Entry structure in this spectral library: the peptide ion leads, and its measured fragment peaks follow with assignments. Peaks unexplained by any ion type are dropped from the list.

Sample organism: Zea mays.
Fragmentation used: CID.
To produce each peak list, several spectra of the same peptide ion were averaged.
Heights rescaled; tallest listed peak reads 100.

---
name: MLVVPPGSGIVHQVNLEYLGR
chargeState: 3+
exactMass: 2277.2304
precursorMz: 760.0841
mz: [217.13,245.13,312.22,344.19,415.27,443.26,508.28,509.27,540.31,637.32,645.68,750.40,864.45,869.95,909.47,909.97,918.48,963.51,968.01,1017.55,1074.09,1091.57,1228.63]
intensity: [5.6,11.6,1.3,29.8,6.4,13.3,1.4,1.5,1.8,1.5,3.3,1.1,2.7,11.9,1.6,2.4,100.0,2.1,15.9,9.6,1.4,1.5,1.3]
ion: ["a2","b2","LVV internal","b3","a4","b4","y4","PPGSGI internal","b5","y5","y18+++","y6","y7","y16++","y17-H2O++","y17-NH3++","y17++","y8","y18++","y19++","y20++","y9","y10"]
Match probability: 99%

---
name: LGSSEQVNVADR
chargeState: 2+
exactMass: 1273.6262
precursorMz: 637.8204
mz: [175.12,258.16,290.15,327.17,361.19,460.26,557.28,574.30,602.29,628.82,673.37,701.36,784.41,801.43,802.43,912.45,930.48,1017.52,1018.51,1104.54,1143.56,1144.54,1161.57]
intensity: [6.9,4.9,11.6,4.6,31.3,20.5,4.9,100.0,3.4,5.5,85.6,11.1,21.6,84.7,19.1,5.5,42.4,44.2,9.0,12.9,2.3,3.9,53.9]
ion: ["y1","b3","y2","b4-H2O","y3","y4","y5-NH3","y5","b6","precursor-H2O++","y6","b7","y7-NH3","y7","y7 M+1","y8-H2O","y8","y9","y9 M+1","y10","y11-H2O","y11-NH3","y11"]
Match probability: 99%